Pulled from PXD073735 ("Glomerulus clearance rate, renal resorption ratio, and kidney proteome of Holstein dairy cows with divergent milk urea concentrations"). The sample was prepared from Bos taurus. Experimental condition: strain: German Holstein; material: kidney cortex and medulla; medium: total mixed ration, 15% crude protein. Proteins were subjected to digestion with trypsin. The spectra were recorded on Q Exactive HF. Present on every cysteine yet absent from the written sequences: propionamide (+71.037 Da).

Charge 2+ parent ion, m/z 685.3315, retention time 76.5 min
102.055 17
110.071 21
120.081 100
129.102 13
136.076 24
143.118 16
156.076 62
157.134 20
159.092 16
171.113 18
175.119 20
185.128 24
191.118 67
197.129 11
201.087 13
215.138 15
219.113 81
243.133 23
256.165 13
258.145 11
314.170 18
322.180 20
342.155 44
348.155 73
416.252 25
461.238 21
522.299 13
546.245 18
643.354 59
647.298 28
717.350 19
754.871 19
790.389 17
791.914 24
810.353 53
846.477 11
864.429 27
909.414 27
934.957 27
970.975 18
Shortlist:
  FAELVYTGFWH	99%
Modified residues: none
Elemental formula: C69H88N14O16
Calculated monoisotopic mass: 1368.6503 Da
Mass error: -1.3 ppm
Explained intensity: 63%
Protein match: Argininosuccinate synthase (ASS1, P14568)
Peptide ends: one end was not made by the enzyme
Residues whose order the peaks leave open: F1-A2, G8-F9
Explained peaks: 156.076 y1 +H, 342.155 y2 +W, 546.245 y4 +GF, 647.298 y5 +T, 810.353 y6 +Y, 909.414 y7 +V, 219.113 b2 +FA, 348.155 b3 +E, 461.238 b4 +L, 191.118 a2, 201.087 AE internal, 215.138 EL-CO internal, 243.133 EL internal, 314.170 AEL internal, 102.055 imm E, 110.071 imm H, 120.081 imm F, 136.076 imm Y, 159.092 imm W